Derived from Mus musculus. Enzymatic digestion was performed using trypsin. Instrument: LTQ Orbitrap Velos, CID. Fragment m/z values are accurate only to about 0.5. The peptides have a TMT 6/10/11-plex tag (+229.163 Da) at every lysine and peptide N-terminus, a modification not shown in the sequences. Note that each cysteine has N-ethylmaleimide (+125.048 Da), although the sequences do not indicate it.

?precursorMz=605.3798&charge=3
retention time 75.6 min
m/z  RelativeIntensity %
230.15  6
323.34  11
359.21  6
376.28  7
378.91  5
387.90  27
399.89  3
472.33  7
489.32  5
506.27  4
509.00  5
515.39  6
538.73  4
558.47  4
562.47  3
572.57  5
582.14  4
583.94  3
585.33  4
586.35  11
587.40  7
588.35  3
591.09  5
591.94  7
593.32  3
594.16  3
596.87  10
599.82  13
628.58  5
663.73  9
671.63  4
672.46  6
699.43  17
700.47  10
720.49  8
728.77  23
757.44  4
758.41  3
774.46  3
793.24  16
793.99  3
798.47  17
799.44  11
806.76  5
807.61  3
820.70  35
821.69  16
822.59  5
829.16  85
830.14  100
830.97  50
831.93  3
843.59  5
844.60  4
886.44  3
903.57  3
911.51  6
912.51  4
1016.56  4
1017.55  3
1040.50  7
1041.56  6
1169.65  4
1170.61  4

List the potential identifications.
ELNLVLEEIKR
Probability correct: 0.99
Runners-up: nothing close

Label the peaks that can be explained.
{"820.70": "b10^2", "387.90": "y4^2", "728.77": "y10^2", "699.43": "b4", "798.47": "b5", "799.44": "b5+i", "323.34": "y3^2", "586.35": "b3", "700.47": "b4+i", "472.33": "b2", "911.51": "b6", "359.21": "b1", "509.00": "y6^2", "757.44": "y4-NH3", "912.51": "b6+i", "585.33": "b8^2", "1169.65": "b8", "1016.56": "y6", "399.89": "b5^2", "903.57": "y5", "774.46": "y4"}